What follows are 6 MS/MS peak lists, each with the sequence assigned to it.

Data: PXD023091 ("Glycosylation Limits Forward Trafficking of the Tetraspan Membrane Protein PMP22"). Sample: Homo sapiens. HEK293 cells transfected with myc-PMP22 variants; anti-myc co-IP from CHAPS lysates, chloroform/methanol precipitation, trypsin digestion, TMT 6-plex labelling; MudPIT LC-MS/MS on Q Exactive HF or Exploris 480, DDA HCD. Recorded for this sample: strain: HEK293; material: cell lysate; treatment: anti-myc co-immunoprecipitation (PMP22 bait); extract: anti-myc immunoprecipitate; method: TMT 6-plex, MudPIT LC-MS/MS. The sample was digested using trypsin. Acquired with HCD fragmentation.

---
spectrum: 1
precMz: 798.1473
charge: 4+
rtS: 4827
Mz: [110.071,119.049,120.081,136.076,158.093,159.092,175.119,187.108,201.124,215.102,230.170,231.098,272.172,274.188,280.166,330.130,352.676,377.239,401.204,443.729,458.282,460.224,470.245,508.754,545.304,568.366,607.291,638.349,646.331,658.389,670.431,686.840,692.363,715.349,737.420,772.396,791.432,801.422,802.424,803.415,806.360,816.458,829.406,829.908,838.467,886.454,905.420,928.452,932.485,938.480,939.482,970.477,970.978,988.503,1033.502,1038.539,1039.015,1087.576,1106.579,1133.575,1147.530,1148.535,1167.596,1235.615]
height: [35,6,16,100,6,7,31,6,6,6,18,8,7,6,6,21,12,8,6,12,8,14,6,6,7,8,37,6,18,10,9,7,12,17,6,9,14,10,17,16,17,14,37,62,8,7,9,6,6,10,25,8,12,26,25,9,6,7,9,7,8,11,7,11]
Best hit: (+229.16)-FWEVISDEHGIDPAGGYVGDSALQLER - very strong
Backbone bonds with an ion: 15 of 26
Assigned peaks: y1 = 175.119, y4 = 545.304, y5 = 658.389, y7 = 816.458, y9 = 988.503, y10 = 1087.576, b1 = 377.239, b3 = 692.363, b4 = 791.432, b7 = 1106.579, b8 = 1235.615, b9^2 = 686.840, b10^2 = 715.349, b12^2 = 829.406, b16^2 = 970.477, y1-NH3 = 158.093, y20-H2O^2 = 1033.502, IS internal = 201.124, immonium H = 110.071, immonium F = 120.081, immonium Y = 136.076, immonium W = 159.092, whole tag = 230.170, b12^2 M+1 = 829.908, b16^2 M+1 = 970.978

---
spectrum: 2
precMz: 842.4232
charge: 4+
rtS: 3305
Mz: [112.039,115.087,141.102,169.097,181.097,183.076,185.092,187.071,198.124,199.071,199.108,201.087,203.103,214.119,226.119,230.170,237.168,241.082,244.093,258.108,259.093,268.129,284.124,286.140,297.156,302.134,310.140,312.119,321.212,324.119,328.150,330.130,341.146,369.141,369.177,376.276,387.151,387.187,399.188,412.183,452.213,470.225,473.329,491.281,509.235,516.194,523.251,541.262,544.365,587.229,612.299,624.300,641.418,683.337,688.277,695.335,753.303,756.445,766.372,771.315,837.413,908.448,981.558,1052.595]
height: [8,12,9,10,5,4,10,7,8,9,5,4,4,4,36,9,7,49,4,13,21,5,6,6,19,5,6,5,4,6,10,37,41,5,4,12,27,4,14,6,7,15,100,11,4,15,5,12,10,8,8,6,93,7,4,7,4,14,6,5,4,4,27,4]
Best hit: (+42.01)-SEAGEATTTTTTTLPQAPTEAAAAAPQDPAPK(+229.16) - strong
Backbone bonds with an ion: 13 of 31
Assigned peaks: y1 = 376.276, y2 = 473.329, y2^2 = 237.168, y3 = 544.365, y4 = 641.418, y4^2 = 321.212, y5 = 756.445, y7 = 981.558, y7^2 = 491.281, y8 = 1052.595, b2 = 259.093, b3 = 330.130, b4 = 387.151, b5 = 516.194, b6 = 587.229, b7 = 688.277, b2-H2O = 241.082, b3-H2O = 312.119, b4-H2O = 369.141, b8-H2O = 771.315, a3 = 302.134, AP-CO internal = 141.102, AP internal = 169.097, PT-H2O internal = 181.097, EA-H2O internal = 183.076, TT-H2O internal = 185.092, GE internal = 187.071, PQ-CO internal = 198.124, PT internal = 199.108, EA internal = 201.087, TT internal = 203.103, AAA internal = 214.119, PQ internal = 226.119, QD internal = 244.093, EAG internal = 258.108, DPA internal = 284.124, PQA internal = 297.156, PTE-H2O internal = 310.140, PTE internal = 328.150, PQD internal = 341.146, APTE internal = 399.188, APQD internal = 412.183, PTEAA internal = 470.225, PQDPA internal = 509.235, PTEAAA internal = 541.262, PQAPTE internal = 624.300, whole tag = 230.170

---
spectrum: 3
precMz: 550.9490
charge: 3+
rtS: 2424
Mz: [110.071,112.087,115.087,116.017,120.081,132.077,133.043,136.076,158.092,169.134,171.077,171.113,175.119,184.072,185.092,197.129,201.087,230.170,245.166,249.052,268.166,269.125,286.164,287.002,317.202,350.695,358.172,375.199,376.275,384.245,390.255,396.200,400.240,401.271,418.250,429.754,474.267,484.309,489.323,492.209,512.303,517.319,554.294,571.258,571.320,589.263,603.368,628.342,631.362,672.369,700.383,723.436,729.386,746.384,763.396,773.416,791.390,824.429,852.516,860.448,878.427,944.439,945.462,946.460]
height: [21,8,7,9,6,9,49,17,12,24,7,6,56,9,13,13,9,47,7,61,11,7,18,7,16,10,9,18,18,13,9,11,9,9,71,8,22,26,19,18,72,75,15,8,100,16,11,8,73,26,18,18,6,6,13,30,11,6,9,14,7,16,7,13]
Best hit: (+229.16)-STVNC(+57.02)STTPVAER - very strong
Backbone bonds with an ion: 11 of 12
Assigned peaks: y1 = 175.119, y3 = 375.199, y4 = 474.267, y5 = 571.320, y5^2 = 286.164, y6 = 672.369, y7 = 773.416, y8 = 860.448, b1 = 317.202, b2 = 418.250, b3 = 517.319, b4 = 631.362, b5 = 791.390, b6 = 878.427, y1-NH3 = 158.092, y3-NH3 = 358.172, y5-NH3 = 554.294, b2-H2O = 400.240, a2 = 390.255, a3 = 489.323, a4 = 603.368, a5 = 763.396, PV-CO internal = 169.134, VA internal = 171.113, PV internal = 197.129, AE internal = 201.087, PVA internal = 268.166, immonium R-NH3 = 112.087, immonium C(cam) = 133.043, whole tag = 230.170

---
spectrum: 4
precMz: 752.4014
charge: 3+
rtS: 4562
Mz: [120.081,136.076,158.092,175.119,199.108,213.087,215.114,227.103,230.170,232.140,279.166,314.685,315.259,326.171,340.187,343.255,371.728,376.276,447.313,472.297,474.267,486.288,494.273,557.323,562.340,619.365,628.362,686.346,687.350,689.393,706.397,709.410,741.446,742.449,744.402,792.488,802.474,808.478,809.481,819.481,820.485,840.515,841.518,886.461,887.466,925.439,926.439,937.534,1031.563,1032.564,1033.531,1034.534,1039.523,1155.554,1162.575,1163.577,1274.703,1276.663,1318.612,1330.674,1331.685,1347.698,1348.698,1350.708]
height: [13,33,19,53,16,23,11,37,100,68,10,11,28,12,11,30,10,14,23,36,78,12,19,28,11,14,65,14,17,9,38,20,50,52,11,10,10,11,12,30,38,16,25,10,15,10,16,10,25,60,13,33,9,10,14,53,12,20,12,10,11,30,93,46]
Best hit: (+229.16)-GAQAAIVVYDITNTDTFAR - strong
Backbone bonds with an ion: 8 of 18
Assigned peaks: y1 = 175.119, y4 = 494.273, y8 = 925.439, b3 = 486.288, b4 = 557.323, b5 = 628.362, b6 = 741.446, b7 = 840.515, y1-NH3 = 158.092, immonium F = 120.081, immonium Y = 136.076, whole tag = 230.170

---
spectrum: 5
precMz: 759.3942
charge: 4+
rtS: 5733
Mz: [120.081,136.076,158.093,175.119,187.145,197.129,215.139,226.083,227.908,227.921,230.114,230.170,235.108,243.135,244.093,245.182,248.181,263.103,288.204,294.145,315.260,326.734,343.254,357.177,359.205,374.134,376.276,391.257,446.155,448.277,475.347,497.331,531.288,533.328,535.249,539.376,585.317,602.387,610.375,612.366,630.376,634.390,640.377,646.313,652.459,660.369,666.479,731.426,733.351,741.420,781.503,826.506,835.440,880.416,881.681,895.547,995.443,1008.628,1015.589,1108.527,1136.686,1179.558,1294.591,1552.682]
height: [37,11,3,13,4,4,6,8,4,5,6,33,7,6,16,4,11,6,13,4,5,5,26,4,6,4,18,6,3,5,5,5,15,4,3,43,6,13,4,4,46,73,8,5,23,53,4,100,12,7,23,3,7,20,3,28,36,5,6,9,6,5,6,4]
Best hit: (+229.16)-IPVIENLGATLDQFDAIDFSDNEIR - very strong
Backbone bonds with an ion: 17 of 24
Assigned peaks: y1 = 175.119, y2 = 288.204, y4 = 531.288, y5 = 646.313, y6 = 733.351, y7 = 880.416, y8 = 995.443, y9 = 1108.527, y10 = 1179.558, y11 = 1294.591, b1 = 343.254, b3 = 539.376, b4 = 652.459, b5 = 781.503, b6 = 895.547, b7 = 1008.628, b9 = 1136.686, y1-NH3 = 158.093, y13-NH3 = 1552.682, a1 = 315.260, GAT internal = 230.114, IEN internal = 357.177, SDNE internal = 446.155, immonium F = 120.081, whole tag = 230.170

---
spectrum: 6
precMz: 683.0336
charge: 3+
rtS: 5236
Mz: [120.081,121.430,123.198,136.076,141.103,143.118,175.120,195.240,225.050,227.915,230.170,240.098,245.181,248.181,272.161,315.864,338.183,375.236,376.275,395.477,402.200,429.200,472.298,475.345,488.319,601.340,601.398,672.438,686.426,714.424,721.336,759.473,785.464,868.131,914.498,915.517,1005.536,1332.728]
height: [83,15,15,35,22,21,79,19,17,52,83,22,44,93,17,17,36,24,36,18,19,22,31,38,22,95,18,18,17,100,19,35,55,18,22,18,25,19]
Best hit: (+229.16)-EIEIAEQDMSALISLR - very strong
Backbone bonds with an ion: 12 of 15
Assigned peaks: y1 = 175.120, y3 = 375.236, y4 = 488.319, y5 = 601.398, y6 = 672.438, y7 = 759.473, y9 = 1005.536, b2 = 472.298, b3 = 601.340, b4 = 714.424, b5 = 785.464, b6 = 914.498, a4 = 686.426, SAL internal = 272.161, whole tag = 230.170